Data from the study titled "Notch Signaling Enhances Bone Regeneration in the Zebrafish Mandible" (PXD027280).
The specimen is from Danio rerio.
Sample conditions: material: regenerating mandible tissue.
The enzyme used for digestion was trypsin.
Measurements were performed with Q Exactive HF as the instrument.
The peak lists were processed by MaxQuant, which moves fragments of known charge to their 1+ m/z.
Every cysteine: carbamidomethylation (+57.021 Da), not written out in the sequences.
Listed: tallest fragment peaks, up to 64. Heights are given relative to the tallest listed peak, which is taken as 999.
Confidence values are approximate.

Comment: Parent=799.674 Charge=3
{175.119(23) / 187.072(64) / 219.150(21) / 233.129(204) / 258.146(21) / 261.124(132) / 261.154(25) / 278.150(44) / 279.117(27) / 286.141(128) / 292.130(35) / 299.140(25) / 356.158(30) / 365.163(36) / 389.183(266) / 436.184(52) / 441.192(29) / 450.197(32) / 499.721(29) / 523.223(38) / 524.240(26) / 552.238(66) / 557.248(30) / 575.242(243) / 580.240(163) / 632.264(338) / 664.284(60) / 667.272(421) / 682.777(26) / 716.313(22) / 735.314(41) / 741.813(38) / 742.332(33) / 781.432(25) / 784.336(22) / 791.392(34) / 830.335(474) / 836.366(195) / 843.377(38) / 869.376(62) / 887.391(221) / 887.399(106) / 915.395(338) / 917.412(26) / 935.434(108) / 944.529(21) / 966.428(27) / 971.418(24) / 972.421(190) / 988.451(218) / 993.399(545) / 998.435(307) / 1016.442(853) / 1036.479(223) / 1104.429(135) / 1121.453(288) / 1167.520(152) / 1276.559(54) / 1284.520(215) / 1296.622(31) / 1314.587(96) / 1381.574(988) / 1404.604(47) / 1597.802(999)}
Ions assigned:
ion	m/z
internal PY-CO	233.129
y2-H2O	258.146
internal PY	261.124
b5-H2O++	279.117
internal YQ	292.130
b7-H2O++	356.158
b7++	365.163
internal PYQ	389.183
y3	436.184
b9-H2O++	499.721
y4	523.223
b10++	557.248
b5	575.242
y5	580.240
b6	632.264
y6	667.272
y11-NH3++	682.777
y12++	741.813
y7	830.335
a8	887.399
b8	915.395
b17-H2O++	972.421
a9	988.451
y8	993.399
b9-H2O	998.435
b9	1016.442
y9-NH3	1104.429
y9	1121.453
b11	1276.559
y10	1284.520
y11	1381.574
Best match: RSSEDGPWTPYQYYSGSCEK
Confidence: near certain, 99%
Formula: C104H145N27O37S | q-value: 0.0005 | Observed mass: 2396.000 Da